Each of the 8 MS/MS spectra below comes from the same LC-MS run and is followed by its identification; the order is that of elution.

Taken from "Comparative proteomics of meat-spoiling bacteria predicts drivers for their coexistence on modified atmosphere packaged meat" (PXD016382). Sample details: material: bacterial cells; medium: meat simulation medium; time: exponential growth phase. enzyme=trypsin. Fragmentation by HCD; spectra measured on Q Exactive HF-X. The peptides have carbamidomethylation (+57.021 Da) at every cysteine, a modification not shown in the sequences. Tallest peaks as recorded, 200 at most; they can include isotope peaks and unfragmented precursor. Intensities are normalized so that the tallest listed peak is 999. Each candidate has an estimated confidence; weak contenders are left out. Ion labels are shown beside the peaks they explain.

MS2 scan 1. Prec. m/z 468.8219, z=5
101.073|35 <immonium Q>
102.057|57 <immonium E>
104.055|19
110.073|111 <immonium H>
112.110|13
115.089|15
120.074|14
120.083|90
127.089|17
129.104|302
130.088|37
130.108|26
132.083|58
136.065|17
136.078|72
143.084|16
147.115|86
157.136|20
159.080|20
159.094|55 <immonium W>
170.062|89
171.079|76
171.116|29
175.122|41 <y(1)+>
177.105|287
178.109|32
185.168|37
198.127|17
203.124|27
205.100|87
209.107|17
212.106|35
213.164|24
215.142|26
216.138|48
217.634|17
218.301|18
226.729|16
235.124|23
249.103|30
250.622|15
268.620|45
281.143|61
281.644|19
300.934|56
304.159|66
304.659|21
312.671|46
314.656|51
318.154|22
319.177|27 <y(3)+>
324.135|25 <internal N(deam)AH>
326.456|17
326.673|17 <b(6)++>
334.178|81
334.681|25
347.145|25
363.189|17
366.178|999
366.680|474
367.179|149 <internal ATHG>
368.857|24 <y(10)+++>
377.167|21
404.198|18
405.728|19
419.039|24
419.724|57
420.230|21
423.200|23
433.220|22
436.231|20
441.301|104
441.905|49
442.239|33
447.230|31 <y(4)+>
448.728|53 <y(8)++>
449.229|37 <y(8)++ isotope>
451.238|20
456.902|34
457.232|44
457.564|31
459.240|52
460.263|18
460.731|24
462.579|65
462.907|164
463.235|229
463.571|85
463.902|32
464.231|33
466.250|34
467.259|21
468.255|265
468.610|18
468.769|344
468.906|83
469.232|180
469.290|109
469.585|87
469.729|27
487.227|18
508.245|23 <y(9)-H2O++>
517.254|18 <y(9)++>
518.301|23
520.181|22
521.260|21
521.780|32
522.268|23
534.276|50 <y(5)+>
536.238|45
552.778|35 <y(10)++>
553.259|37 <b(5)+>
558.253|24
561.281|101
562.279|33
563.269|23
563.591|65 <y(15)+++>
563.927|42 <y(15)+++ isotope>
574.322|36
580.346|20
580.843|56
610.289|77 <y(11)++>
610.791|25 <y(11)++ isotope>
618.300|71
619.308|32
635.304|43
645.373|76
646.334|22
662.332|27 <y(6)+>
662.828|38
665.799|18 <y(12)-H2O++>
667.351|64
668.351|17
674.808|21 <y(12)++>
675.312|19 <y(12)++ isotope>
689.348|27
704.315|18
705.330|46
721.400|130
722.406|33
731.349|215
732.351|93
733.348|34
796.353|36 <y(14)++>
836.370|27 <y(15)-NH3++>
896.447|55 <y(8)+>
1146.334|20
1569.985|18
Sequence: WATHGVPNEEN(deam)AHPHQSQSGR
Confidence in the match: 0.98
Modifications: deamidation on N11
Formula: C98H142N34O34
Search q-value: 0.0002
Precursor neutral mass: 2339.073 Da

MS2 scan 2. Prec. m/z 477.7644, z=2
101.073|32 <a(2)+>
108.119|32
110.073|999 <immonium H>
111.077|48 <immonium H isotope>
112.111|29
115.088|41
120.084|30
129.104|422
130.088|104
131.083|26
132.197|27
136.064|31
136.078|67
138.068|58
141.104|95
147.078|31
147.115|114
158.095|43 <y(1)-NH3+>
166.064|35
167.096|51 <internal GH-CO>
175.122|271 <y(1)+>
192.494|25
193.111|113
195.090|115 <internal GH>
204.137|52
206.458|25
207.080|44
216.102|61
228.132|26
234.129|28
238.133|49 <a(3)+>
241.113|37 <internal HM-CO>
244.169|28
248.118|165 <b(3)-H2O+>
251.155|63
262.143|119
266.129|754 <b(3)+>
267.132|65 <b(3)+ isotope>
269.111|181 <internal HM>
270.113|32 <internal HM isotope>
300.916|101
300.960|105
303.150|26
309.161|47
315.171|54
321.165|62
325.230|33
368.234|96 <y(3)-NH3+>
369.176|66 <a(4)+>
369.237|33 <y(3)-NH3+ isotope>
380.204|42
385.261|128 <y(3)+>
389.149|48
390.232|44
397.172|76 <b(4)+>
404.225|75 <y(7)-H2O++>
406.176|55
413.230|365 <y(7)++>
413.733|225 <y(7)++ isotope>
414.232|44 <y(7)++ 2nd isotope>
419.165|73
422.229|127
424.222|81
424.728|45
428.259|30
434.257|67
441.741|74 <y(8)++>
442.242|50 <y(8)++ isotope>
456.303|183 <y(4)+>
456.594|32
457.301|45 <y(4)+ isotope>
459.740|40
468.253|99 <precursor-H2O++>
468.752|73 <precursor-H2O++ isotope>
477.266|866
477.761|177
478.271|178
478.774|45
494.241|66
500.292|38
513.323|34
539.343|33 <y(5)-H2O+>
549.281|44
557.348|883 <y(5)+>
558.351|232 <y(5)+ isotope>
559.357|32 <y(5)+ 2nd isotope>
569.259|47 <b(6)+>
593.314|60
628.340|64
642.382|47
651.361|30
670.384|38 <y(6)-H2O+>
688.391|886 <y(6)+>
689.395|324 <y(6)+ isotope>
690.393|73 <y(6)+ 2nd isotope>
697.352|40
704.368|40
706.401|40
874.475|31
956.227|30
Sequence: AGHMTAPLR with an M+1 precursor
Confidence in the match: 0.99
Modifications: none
Formula: C40H68N14O11S
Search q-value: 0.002
Precursor neutral mass: 953.514 Da (M+1 peak)

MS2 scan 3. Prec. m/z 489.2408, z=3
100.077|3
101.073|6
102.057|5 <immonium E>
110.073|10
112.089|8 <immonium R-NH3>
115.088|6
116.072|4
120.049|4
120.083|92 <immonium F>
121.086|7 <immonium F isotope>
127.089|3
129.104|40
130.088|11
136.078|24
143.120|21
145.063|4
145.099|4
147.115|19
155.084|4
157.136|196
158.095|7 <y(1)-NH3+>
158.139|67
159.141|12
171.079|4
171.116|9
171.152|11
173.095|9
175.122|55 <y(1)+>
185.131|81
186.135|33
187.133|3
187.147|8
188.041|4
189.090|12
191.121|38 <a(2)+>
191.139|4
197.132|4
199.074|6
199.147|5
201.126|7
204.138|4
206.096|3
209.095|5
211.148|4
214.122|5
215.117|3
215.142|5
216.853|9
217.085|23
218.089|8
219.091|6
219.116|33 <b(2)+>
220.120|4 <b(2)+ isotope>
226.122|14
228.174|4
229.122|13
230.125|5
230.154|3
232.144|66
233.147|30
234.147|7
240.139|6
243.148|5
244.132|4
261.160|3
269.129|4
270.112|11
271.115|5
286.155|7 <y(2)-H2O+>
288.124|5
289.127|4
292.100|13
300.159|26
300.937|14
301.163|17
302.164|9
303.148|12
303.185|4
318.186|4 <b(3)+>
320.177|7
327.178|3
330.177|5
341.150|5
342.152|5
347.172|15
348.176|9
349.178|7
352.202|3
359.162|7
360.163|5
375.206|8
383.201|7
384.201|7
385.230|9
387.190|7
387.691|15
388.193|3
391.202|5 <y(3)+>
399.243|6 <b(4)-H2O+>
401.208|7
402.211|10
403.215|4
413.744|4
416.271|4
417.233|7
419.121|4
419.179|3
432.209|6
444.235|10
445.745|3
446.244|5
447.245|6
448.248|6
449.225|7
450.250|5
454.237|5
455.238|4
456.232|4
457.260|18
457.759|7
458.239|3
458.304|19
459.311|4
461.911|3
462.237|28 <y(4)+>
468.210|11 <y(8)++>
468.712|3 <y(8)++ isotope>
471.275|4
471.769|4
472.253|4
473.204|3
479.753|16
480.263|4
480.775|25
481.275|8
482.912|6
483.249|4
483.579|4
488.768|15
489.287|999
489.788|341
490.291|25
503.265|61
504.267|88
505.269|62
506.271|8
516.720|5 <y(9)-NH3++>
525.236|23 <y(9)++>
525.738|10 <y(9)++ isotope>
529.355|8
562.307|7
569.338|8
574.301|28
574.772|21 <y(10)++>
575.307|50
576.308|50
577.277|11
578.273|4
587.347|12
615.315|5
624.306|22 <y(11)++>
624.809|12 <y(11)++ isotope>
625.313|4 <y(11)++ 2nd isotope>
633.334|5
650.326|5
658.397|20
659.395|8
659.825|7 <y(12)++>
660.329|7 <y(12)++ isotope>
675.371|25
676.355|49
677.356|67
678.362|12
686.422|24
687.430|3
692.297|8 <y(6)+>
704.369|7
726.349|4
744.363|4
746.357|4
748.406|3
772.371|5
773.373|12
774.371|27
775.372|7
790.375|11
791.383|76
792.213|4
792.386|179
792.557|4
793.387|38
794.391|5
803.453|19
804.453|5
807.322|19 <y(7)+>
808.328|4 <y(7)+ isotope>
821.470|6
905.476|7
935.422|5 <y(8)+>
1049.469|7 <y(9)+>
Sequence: FAVVNKDDN(deam)ASER
Confidence in the match: 0.98
Modifications: deamidation on N9
Formula: C61H96N18O24
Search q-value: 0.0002
Precursor neutral mass: 1464.701 Da

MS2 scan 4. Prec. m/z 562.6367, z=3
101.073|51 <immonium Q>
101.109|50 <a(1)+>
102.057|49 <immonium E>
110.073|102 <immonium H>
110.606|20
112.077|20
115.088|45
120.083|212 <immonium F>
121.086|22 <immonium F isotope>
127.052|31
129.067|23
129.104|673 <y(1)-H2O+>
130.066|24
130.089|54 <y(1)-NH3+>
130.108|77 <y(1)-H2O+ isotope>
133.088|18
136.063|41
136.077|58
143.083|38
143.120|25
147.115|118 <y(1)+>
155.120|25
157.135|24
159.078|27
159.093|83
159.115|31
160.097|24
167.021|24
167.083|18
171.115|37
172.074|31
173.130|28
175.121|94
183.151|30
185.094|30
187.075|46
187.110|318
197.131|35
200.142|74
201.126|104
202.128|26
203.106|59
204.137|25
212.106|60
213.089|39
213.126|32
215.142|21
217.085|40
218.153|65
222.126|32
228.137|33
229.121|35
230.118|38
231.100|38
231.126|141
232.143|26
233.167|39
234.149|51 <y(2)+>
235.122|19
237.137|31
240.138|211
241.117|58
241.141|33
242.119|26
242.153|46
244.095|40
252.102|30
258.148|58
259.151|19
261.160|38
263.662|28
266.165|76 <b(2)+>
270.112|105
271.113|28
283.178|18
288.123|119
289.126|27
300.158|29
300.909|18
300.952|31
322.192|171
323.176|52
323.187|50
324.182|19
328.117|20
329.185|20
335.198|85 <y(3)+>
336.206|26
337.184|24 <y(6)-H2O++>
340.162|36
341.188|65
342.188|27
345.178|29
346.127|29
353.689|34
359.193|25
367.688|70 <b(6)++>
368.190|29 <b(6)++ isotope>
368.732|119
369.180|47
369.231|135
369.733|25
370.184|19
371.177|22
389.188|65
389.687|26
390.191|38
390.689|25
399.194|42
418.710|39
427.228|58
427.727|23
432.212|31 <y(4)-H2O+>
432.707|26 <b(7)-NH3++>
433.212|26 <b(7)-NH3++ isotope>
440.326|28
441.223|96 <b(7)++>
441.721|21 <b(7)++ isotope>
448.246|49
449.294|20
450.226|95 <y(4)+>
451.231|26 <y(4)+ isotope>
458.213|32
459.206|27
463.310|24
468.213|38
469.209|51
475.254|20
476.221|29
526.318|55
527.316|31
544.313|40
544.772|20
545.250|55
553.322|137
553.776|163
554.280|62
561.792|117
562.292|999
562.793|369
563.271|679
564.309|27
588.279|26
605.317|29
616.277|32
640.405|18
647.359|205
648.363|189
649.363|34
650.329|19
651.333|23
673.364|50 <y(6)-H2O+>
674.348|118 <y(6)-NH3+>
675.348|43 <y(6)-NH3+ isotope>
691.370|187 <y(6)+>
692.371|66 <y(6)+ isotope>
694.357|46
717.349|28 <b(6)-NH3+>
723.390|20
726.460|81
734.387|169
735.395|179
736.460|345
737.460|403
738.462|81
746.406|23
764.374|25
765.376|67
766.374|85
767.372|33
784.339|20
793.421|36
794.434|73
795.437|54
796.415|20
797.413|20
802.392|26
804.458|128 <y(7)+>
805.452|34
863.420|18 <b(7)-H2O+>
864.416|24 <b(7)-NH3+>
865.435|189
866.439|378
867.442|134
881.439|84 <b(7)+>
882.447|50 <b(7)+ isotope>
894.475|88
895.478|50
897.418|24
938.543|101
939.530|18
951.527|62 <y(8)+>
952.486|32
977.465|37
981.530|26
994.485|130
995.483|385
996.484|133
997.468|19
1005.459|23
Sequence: KHPNQEFIQIDTSK with an M+1 precursor
Confidence in the match: 0.99
Modifications: none
Formula: C74H117N21O24
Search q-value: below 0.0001
Precursor neutral mass: 1684.888 Da (M+1 peak)

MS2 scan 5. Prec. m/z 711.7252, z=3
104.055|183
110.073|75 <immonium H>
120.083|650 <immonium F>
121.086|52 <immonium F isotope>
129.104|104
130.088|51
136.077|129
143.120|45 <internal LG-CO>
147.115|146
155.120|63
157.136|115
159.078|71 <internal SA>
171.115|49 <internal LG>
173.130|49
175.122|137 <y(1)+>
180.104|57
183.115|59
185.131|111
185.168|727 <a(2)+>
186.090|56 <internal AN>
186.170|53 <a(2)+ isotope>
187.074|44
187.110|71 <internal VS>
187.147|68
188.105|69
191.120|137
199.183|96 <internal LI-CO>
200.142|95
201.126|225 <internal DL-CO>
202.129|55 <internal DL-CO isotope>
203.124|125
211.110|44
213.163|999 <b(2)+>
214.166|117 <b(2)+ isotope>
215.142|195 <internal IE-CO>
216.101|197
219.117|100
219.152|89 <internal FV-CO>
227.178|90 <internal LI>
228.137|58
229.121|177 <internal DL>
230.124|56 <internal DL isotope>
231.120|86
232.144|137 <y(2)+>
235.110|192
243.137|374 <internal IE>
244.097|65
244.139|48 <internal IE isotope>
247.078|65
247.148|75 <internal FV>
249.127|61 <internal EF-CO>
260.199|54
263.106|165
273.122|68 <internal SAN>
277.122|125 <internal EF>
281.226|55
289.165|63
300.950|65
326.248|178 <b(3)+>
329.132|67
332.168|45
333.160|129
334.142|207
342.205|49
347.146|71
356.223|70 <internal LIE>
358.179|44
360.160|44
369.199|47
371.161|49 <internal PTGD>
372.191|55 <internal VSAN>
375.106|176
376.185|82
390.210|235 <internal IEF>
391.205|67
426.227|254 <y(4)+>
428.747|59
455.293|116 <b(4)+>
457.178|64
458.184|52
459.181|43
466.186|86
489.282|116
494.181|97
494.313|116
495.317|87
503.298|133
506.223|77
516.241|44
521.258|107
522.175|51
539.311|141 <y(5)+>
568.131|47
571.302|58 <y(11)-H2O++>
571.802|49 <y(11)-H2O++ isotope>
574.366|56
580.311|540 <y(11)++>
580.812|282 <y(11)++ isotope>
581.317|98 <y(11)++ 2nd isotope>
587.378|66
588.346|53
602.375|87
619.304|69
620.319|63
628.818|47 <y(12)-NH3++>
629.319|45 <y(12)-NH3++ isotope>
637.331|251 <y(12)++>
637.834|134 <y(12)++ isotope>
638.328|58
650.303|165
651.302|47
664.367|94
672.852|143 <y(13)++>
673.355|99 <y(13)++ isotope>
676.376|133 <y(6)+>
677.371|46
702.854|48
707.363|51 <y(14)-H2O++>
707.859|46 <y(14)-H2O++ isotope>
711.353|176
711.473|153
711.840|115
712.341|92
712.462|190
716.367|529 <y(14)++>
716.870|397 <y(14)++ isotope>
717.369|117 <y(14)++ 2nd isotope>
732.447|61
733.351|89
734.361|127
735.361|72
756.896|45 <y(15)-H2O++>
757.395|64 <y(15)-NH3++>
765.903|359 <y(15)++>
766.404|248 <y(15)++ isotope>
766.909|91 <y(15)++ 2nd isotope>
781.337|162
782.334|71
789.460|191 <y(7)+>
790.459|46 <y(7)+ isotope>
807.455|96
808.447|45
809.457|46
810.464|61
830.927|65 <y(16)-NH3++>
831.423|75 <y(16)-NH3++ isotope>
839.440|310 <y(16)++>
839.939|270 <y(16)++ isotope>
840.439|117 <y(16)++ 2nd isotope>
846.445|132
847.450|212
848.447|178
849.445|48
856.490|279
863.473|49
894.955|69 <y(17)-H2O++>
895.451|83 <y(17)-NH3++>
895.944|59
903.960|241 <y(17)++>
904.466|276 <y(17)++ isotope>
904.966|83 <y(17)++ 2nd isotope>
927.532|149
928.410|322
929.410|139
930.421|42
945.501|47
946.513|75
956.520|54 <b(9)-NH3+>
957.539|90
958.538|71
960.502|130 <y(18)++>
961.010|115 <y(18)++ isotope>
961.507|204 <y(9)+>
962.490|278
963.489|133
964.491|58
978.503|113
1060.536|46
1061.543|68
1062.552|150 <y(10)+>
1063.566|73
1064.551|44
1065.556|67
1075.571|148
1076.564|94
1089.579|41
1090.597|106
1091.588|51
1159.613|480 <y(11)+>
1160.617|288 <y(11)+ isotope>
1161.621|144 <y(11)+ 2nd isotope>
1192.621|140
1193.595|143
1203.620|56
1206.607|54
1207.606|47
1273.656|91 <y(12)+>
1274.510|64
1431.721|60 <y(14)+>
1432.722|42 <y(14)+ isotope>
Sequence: VLIEFVSANPTGDLHLGHGR with an M+1 precursor
Confidence in the match: 0.99
Modifications: none
Formula: C95H150N28O28
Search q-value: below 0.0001
Precursor neutral mass: 2132.154 Da (M+1 peak)

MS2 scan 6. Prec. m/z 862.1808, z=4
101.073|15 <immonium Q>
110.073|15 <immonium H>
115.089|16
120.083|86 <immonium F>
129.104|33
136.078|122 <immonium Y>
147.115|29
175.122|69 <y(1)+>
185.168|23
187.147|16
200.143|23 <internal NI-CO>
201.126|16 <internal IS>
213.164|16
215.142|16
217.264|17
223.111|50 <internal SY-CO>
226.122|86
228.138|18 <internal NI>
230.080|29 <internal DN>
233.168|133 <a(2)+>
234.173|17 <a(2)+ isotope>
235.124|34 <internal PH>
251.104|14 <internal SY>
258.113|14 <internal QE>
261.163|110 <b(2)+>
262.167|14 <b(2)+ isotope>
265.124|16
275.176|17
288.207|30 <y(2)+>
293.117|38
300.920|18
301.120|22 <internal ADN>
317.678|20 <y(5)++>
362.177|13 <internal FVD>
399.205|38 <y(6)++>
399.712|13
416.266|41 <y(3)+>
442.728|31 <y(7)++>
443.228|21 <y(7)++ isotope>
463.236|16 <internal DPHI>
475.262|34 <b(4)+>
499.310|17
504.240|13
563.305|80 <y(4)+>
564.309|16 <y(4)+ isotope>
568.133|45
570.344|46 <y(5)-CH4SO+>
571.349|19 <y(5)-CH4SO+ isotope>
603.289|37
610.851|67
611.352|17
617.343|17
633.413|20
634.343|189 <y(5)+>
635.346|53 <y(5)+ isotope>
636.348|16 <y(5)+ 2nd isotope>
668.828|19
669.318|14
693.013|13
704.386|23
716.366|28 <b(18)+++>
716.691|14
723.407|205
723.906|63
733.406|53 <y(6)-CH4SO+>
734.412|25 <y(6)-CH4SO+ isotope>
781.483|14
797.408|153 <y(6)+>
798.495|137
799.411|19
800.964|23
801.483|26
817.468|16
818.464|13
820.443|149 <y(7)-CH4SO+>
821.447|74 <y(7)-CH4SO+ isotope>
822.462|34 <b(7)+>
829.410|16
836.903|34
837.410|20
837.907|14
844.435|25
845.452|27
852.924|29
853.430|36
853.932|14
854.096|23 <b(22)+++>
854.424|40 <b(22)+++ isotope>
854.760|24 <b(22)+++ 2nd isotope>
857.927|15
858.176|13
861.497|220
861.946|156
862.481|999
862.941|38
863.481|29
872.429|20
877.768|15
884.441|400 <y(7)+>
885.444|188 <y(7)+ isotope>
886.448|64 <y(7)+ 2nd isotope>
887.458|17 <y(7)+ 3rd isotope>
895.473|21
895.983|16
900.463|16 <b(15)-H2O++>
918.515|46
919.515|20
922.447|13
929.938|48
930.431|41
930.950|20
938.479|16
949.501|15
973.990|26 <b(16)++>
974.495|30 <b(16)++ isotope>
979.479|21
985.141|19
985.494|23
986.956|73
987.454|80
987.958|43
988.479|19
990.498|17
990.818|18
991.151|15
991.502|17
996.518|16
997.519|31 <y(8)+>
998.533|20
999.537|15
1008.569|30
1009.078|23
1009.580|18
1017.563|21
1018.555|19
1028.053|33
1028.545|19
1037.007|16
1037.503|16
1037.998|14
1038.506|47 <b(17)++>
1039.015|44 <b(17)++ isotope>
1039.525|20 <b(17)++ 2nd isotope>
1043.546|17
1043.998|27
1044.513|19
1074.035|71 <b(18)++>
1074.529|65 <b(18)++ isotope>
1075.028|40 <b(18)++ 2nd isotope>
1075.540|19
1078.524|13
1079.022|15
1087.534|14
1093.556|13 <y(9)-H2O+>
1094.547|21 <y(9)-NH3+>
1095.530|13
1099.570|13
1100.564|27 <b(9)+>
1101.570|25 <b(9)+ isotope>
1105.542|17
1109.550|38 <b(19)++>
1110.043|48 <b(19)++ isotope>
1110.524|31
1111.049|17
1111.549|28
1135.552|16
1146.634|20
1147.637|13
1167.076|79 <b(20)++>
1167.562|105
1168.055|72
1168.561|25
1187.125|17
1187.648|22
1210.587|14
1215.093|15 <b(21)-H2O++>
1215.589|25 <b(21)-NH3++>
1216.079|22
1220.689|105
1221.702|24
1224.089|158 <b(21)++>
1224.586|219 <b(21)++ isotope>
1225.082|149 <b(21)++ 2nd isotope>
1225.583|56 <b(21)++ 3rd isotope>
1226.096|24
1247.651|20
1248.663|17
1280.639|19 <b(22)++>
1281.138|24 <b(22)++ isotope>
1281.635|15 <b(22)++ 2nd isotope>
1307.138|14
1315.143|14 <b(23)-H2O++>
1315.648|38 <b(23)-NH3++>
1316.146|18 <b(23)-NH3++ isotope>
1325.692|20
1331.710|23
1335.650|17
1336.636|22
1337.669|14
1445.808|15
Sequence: IFVDPHIDYFTANRQEEAADNISYAM(ox)QLR with an M+2 precursor
Confidence in the match: 0.99
Modifications: oxidation on M26
Formula: C152H227N41O49S
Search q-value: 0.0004
Precursor neutral mass: 3444.694 Da (M+2 peak)

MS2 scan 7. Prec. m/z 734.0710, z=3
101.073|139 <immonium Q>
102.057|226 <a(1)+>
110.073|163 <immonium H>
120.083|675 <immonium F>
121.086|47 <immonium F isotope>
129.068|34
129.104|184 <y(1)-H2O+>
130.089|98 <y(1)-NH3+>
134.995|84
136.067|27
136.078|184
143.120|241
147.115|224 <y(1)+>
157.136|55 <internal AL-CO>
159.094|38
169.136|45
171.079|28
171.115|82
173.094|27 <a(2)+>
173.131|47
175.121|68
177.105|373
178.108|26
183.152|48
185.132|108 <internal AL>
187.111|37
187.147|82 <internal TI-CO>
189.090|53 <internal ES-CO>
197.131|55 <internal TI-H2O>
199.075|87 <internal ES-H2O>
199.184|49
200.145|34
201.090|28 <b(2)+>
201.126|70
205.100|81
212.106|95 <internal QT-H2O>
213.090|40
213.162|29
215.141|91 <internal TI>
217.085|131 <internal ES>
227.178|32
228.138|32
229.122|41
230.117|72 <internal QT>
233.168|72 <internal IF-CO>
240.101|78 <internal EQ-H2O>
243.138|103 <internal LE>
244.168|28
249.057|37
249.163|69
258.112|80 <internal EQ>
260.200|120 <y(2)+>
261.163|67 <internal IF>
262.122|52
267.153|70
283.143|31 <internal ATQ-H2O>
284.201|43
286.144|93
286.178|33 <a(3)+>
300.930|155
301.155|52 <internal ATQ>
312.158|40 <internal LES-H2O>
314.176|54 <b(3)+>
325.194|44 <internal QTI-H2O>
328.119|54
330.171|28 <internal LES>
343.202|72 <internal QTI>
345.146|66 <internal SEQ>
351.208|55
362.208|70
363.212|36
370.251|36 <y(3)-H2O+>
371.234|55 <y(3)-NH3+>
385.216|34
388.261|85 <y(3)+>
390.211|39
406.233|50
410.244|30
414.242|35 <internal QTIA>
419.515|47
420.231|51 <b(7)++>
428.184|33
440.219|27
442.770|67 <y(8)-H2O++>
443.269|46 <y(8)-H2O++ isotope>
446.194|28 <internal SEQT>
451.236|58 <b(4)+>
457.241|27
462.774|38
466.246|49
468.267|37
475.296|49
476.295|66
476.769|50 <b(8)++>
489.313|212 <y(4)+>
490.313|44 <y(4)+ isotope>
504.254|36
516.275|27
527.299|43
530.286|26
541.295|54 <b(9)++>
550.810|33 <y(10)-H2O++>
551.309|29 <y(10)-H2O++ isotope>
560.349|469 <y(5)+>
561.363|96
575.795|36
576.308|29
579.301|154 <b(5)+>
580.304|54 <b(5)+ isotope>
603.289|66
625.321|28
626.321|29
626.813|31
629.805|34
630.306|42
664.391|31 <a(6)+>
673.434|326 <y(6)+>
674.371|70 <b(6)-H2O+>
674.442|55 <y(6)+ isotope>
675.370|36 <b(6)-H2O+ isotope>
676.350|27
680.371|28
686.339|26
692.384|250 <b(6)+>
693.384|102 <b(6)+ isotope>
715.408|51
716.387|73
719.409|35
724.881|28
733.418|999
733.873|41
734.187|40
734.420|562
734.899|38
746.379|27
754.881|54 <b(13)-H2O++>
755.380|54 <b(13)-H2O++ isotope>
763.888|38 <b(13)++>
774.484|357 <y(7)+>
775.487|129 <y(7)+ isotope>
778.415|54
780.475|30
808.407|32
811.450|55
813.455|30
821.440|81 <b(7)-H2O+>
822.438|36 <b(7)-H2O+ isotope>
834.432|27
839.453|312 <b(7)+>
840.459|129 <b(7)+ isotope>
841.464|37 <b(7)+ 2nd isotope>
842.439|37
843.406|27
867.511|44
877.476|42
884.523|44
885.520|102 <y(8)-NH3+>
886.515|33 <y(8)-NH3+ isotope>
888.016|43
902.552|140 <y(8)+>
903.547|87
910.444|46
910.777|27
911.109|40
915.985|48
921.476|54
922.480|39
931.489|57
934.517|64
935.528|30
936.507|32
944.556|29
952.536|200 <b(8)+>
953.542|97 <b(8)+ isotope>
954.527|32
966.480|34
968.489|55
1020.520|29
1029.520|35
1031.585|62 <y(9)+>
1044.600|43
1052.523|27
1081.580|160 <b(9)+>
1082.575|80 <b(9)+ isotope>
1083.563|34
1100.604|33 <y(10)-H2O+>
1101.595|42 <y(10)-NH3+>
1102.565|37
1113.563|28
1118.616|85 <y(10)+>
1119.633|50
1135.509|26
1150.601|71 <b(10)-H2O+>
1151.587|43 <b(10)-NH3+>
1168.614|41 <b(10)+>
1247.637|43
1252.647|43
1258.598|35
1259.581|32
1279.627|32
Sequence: EALHQIFLESEQTIATQIK with an M+1 precursor
Confidence in the match: 0.99
Modifications: none
Formula: C98H159N25O32
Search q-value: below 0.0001
Precursor neutral mass: 2199.191 Da (M+1 peak)

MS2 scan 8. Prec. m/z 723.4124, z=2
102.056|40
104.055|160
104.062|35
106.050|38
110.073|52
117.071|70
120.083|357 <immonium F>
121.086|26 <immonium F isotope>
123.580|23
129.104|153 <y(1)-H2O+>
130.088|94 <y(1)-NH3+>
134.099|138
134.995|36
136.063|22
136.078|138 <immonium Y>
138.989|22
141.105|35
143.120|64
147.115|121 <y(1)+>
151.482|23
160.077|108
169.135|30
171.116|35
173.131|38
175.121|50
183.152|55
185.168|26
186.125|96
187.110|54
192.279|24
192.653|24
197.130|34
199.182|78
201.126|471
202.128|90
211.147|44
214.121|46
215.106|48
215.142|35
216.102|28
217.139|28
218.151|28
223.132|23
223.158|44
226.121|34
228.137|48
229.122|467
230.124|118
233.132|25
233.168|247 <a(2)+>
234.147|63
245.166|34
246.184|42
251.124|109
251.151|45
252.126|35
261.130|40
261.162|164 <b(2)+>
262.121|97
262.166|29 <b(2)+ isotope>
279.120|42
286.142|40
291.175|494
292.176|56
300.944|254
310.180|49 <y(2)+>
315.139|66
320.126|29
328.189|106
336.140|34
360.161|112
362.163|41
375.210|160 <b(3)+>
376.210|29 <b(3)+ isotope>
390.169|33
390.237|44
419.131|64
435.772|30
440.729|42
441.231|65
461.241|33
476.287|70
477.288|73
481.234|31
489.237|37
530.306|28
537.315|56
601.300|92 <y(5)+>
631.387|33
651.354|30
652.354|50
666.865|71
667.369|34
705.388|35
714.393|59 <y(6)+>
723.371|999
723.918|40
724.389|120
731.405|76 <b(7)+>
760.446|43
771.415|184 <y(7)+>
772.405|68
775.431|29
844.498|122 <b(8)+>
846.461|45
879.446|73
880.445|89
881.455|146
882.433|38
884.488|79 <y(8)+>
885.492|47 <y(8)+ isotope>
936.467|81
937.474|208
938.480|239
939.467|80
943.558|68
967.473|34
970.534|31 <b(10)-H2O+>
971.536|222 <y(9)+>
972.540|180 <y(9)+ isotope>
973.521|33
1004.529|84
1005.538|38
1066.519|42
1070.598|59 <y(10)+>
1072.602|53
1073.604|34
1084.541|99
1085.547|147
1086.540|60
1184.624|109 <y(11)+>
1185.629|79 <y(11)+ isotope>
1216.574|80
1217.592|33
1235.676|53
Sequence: IFNVSLGISGFYK with an M+1 precursor
Confidence in the match: 0.99
Modifications: none
Formula: C70H105N15O18
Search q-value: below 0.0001
Precursor neutral mass: 1444.810 Da (M+1 peak)